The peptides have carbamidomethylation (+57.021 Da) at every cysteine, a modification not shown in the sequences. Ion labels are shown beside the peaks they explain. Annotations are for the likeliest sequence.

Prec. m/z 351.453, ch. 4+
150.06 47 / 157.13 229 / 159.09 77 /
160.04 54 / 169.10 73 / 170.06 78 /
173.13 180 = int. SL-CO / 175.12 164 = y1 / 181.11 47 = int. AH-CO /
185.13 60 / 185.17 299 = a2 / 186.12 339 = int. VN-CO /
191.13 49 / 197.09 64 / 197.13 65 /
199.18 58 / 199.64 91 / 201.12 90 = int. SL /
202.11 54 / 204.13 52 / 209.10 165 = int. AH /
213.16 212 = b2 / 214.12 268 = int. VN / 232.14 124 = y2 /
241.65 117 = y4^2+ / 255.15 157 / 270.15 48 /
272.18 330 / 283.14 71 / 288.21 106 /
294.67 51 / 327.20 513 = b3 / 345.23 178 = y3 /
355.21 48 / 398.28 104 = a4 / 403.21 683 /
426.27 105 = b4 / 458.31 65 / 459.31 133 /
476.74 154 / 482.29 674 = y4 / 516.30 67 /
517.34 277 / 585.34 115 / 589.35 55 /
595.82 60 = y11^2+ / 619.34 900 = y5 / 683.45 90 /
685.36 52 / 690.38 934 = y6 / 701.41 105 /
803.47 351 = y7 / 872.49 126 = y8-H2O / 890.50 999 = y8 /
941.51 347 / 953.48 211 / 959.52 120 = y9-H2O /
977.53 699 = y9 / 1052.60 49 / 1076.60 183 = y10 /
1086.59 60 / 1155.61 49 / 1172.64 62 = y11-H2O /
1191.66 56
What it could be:
  IVNVSSLAHHLGR (confidence 99%)
Modifications: none | Chemical formula: C61H103N21O17 | Calculated monoisotopic mass: 1401.7841 Da | Cleavages seen: 11 of 12 | Taxon: Homo sapiens | Neutral mass: 1401.783 Da | Order not fixed by the main ion series: I1-V2

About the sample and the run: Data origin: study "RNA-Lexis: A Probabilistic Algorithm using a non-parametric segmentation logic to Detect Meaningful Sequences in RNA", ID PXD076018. The specimen is from Homo sapiens. Proteins were cut into peptides with trypsin. Mass spectrometer used: Orbitrap Exploris 480. Processing: isotope clusters collapsed and converted to charge 1; other peaks left as measured.